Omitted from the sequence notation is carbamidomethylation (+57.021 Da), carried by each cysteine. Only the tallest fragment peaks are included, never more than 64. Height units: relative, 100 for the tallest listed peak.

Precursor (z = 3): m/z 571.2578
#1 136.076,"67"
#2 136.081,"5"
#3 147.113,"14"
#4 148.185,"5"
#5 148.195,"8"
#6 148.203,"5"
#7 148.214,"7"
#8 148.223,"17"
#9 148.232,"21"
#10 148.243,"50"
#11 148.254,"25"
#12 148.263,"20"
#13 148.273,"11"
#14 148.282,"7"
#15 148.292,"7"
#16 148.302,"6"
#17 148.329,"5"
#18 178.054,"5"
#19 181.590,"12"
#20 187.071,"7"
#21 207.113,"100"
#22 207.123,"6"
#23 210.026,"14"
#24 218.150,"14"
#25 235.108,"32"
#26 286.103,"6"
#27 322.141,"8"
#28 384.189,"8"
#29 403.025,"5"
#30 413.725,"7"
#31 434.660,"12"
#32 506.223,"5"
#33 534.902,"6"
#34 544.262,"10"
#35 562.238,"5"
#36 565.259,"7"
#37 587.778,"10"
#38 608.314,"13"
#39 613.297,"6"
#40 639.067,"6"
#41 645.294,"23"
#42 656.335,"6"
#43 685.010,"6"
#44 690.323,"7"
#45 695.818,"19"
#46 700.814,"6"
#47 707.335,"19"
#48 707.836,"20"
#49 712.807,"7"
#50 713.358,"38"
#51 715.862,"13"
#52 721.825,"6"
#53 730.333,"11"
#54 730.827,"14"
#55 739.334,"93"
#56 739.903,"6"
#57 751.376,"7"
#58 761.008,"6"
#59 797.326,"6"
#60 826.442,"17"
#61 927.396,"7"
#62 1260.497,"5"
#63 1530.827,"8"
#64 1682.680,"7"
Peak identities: [(147.113, "y1"), (218.150, "y2"), (656.335, "y6"), (713.358, "y7"), (826.442, "y8"), (413.725, "y8²⁺"), (544.262, "y10²⁺"), (587.778, "y11²⁺"), (645.294, "y12²⁺"), (695.818, "y13²⁺"), (739.334, "y14²⁺"), (235.108, "b2"), (322.141, "b3"), (613.297, "y12-CH4SO²⁺"), (707.335, "y14-CH4SO²⁺"), (730.333, "y14-H2O²⁺"), (730.827, "y14-NH3²⁺"), (207.113, "a2"), (565.259, "p-H2O³⁺"), (136.076, "imm Y"), (707.836, "y14-CH4SO²⁺ M+1")]
Top hit: AYSTDSNM[Oxidation]LGATHEAK
Probability correct: 99%
Calculated mass: 1710.7519 Da
Precursor error: -0.2 ppm
Share of listed intensity explained: 57%
Order taken from the database: A1-Y2, N7-M8, A11-E14

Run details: Proteolytic enzyme: trypsin. Mass spectrometer used: Orbitrap Eclipse.